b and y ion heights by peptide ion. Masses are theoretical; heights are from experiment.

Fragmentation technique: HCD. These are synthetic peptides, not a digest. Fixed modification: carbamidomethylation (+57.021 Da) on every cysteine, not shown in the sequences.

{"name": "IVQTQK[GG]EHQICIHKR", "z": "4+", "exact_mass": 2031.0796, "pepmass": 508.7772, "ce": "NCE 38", "mass": [713.388, 175.119, 826.472, 440.273, 546.298, 846.442, 954.530, 731.888, 553.357, 303.214, 610.819, 213.160, 1091.589, 357.197, 795.918, 577.298, 477.769, 564.630, 1220.632, 220.640], "rel_int": [1.00, 0.96, 0.64, 0.58, 0.58, 0.51, 0.51, 0.40, 0.35, 0.29, 0.27, 0.25, 0.20, 0.15, 0.13, 0.12, 0.11, 0.10, 0.10, 0.08], "assignment": ["y5", "y1", "y6", "y3", "y8^2+", "y12^2+", "y7", "y10^2+", "y4", "y2", "y9^2+", "b2", "y8", "y5^2+", "y11^2+", "b13^3+", "y7^2+", "y12^3+", "y9", "y3^2+"]}

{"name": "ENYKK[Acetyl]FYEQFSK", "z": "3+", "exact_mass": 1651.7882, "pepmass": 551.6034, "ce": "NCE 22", "mass": [638.314, 801.378, 705.357, 509.272, 623.827, 401.193, 381.213, 762.380, 234.145, 948.446, 474.727, 559.779, 244.093, 147.113, 319.661, 852.425, 426.716, 508.248, 255.140, 572.769, 753.849, 1118.552, 353.182, 636.798, 710.333, 407.156], "rel_int": [1.00, 0.96, 0.64, 0.38, 0.38, 0.33, 0.16, 0.14, 0.12, 0.12, 0.11, 0.09, 0.07, 0.06, 0.05, 0.05, 0.04, 0.04, 0.03, 0.03, 0.03, 0.03, 0.02, 0.02, 0.02, 0.01], "assignment": ["y5", "y6", "b5", "y4", "y9^2+", "y6^2+", "y3", "y11^2+", "y2", "y7", "y7^2+", "y8^2+", "b2", "y1", "y5^2+", "b6", "b6^2+", "b7^2+", "y4^2+", "b8^2+", "b11^2+", "y8", "b5^2+", "b9^2+", "b10^2+", "b3"]}

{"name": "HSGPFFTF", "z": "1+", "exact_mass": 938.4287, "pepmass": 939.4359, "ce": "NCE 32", "mass": [225.098, 673.309, 526.241, 282.120, 658.324, 715.345, 774.357, 267.134, 414.202], "rel_int": [1.00, 0.69, 0.49, 0.43, 0.32, 0.27, 0.21, 0.15, 0.14], "assignment": ["b2", "b6", "b5", "b3", "y5", "y6", "b7", "y2", "y3"]}